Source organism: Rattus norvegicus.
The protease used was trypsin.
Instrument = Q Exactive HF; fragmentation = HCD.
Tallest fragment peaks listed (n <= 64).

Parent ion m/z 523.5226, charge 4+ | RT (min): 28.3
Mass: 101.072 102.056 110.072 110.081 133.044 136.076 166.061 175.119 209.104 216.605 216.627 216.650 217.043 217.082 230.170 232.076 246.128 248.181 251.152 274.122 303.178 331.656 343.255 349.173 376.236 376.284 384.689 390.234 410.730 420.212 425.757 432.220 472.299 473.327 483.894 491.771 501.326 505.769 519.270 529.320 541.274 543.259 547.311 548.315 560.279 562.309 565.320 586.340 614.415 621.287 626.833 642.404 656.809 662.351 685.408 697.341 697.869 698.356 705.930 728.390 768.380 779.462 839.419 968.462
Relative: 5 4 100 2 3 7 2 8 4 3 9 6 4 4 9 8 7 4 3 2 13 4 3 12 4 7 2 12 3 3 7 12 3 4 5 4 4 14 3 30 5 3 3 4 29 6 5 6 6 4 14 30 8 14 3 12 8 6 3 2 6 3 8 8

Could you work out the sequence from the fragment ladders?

The precursor is at m/z 523.5226, its charge is 4+, and its neutral mass is 2090.061 Da.

Here is the y series, read from the C-terminus and starting from water plus a proton (19.018):
y1 175.119: +156.101 = R
y2 303.178: +128.059 = Q
y3 432.220: +129.042 = E
y4 560.279: +128.059 = Q
y5 697.341: +137.062 = H
y6 768.380: +71.039 = A
y7 839.419: +71.039 = A
y8 968.462: +129.043 = E
Last y ion to whole peptide (MH+): 1122.61 = an unresolved gap

We read the b series from the N-terminus, starting from a proton (1.007):
b1 343.255: +342.248 = L/I with the terminal +229.16
b ion 529.320: +186.065 = a gap that could be W, or A + D, or E + G
b ion 642.404: +113.084 = L/I
b ion 779.462: +137.058 = H

Given the precursor mass, the b ion at 779.462 and the y ion at 968.462 break bonds that are 344.15 apart: an unresolved gap

Putting the steps together: [+229.1629]-L[gap 186.065]LH[gap 344.15]EAAHQEQR. This is not a full sequence. Each L may be isoleucine.

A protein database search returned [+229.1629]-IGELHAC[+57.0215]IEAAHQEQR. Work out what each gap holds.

Gap 186.065 -> GE (186.064)
Gap 344.15 -> AC[+57.0215]I (344.152)
Total: 2090.053 Da calculated, 2090.061 Da from the precursor.

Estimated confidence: secure, 99%
Ion assignments: Imm-Q 101.072; Imm-E 102.056; Imm-H 110.072; Imm-C(cam) 133.044; y1+ 175.119; internal-HA 209.104; cleaved tag 230.170; internal-AC[+57.0215] 232.076; internal-C[+57.0215]I-CO 246.128; internal-LH 251.152; internal-C[+57.0215]I 274.122; y2+ 303.178; b1+ 343.255; y5++ 349.173; y6++ 384.689; b5++ 390.234; y7++ 420.212; b6++ 425.757; y3+ 432.220; y12+++ 483.894; a3+ 501.326; b7++ 505.769; p-NH3++++ 519.270; b3+ 529.320; y9++ 541.274; y4+ 560.279; b8++ 562.309; y10++ 621.287; b9++ 626.833; b4+ 642.404; y11++ 656.809; b10++ 662.351; y5+ 697.341; b11++ 697.869; y6+ 768.380; b5+ 779.462; y7+ 839.419; y8+ 968.462